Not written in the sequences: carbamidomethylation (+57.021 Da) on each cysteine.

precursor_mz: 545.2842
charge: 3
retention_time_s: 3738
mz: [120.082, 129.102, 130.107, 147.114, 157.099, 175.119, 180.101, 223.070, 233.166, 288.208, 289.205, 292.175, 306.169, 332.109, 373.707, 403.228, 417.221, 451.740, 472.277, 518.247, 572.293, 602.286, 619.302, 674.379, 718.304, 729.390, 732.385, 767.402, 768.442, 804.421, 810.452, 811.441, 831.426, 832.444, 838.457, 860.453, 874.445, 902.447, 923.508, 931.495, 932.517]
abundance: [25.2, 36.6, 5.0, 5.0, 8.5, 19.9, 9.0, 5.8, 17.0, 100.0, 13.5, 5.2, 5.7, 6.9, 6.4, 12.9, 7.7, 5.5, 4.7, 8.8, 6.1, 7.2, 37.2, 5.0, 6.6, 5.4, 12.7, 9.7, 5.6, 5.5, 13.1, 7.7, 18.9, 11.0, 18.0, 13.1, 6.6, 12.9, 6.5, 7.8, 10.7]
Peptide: LM(ox)RPPYGAITDDIR
Conf.: confident, 99%
Mods: oxidation on M2
Formula: C71H116N20O22S
Monoisotopic mass: 1632.8294 Da
Matched intensity: 54%
Cleavages seen: 10 of 13
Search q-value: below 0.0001
Protein's organism: Streptococcus pneumoniae
Peak identities:
288.208,y2
619.302,y5
175.119,y1
831.426,b7
838.457,b8-CH4SO
860.453,y8
403.228,y3
902.447,b8
732.385,y6
518.247,y4
417.221,b3
602.286,y5-NH3
332.109,internal-TDD
306.169,b5^2+
451.740,b8^2+

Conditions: The study covers Streptococcus pneumoniae TIGR4 and Streptococcus pneumoniae D39. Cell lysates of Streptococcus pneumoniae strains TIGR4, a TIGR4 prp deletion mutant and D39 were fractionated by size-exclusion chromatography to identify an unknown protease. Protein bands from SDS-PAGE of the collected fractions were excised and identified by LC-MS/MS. Experimental condition: strain: TIGR4; genotype: wild type; material: cell lysate; extract: size-exclusion fractions 4-5, >10 kDa, SDS-PAGE band. The peptides come from proteins digested with trypsin. Instrument: Q Exactive HF.